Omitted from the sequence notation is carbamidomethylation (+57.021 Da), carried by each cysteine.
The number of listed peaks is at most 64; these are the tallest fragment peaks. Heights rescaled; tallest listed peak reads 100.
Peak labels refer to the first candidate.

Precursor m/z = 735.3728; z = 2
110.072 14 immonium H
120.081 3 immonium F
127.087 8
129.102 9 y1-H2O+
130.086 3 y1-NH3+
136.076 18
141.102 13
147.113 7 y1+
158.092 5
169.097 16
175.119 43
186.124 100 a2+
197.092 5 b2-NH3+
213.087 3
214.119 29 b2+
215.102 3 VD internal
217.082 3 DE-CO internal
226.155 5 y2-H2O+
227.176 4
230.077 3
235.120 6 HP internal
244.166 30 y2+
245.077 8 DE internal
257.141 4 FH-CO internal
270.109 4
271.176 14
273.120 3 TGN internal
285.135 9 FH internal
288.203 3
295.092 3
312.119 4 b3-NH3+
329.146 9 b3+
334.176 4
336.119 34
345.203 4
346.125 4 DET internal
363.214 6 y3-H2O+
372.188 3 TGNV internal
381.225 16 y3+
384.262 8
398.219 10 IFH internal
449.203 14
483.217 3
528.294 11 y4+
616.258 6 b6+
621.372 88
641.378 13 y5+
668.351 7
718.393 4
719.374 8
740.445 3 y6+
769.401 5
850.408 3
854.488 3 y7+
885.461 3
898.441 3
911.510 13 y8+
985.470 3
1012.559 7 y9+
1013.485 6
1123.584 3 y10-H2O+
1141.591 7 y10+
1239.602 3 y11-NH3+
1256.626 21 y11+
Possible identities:
1. NVDETGNVIFHPK [near certain]
Modifications: none
Formula: C65H100N18O21
Theoretical neutral mass: 1468.7310 Da
Bond coverage: 11 of 12
Precursor neutral mass: 1468.731 Da
Residues whose order the peaks leave open: N1-V2

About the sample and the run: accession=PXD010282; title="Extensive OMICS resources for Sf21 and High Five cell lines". Species listed for the study: Spodoptera frugiperda and Trichoplusia ni. Sample details: strain: Sf21; material: cells; extract: tryptic peptides, high pH reversed-phase prefractionated; method: MaxQuant Andromeda peak list, HCD FTMS. Digest: trypsin. Processing: isotope clusters collapsed and converted to charge 1; other peaks left as measured.